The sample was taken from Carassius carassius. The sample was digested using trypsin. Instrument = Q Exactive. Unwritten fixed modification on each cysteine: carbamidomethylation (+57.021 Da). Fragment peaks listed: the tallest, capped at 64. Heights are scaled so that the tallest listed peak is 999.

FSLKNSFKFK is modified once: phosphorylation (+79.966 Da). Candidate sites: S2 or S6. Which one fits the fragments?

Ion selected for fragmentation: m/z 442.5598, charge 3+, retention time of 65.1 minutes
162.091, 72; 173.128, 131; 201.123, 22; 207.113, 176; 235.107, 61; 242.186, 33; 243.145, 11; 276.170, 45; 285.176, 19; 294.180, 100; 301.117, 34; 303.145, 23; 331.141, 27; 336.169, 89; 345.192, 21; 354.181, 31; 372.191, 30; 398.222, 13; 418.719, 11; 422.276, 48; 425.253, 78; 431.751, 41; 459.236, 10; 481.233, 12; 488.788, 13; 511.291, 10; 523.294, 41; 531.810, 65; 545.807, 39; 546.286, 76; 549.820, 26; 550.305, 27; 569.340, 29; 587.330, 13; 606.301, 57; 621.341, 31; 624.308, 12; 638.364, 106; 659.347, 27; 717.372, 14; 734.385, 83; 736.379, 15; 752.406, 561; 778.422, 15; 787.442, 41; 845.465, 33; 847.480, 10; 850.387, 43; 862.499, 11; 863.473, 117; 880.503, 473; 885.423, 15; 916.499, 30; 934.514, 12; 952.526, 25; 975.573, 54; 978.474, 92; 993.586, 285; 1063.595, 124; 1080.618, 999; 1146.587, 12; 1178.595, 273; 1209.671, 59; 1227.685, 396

site: S6 | peptide: FSLKNS(+79.97)FKFK. A fit to b2 at 235.107, y8 2+ at 546.286 and y7 at 978.474 is obtained with S6 and not with S2.

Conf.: secure, 99%
Ions assigned:
internal-SL-CO 173.128
internal-SL 201.123
a2 207.113
b2 235.107
internal-LK 242.186
internal-KN 243.145
y2-H2O 276.170
y4 2+ 285.176
y2 294.180
y3 422.276
y7-NH3 2+ 481.233
y8 2+ 546.286
y4 569.340
y5-H3PO4 638.364
b6-H3PO4 659.347
y6-H3PO4 752.406
y6 850.387
y7-H3PO4 880.503
b8-H3PO4 934.514
y7 978.474
y8-H3PO4 993.586
y9-H3PO4 1080.618
y9 1178.595